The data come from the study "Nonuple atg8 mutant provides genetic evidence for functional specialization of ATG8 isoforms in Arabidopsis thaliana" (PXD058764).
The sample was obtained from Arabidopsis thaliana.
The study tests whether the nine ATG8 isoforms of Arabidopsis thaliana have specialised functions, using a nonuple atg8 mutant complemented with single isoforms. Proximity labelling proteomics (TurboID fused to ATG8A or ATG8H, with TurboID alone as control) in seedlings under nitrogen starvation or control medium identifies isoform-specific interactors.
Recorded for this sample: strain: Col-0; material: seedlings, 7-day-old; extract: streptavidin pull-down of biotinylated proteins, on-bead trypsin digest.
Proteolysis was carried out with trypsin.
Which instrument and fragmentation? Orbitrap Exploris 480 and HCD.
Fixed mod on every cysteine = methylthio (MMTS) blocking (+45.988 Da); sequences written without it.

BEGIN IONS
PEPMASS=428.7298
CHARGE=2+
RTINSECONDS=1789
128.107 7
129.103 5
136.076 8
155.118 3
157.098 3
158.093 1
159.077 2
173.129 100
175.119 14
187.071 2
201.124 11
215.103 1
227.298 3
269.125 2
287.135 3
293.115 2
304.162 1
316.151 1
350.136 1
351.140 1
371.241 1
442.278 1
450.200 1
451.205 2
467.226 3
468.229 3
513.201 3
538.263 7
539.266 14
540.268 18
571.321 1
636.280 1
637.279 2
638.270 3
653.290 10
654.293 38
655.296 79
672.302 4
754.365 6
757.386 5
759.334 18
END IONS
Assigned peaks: 175.12 is y1+; 371.24 is y3+; 442.28 is y4+; 571.32 is y5+; 757.39 is y7+; 157.10 is b2+; 158.09 is y1-NH3+; 129.10 is a2+
Peptide call: VGEEAPVR (90%)
Modifications: none
Monoisotopic mass: 855.4450 Da
Explained intensity: 8%
Backbone bonds with an ion: 6 of 7
Residues the ladder does not order: P6-V7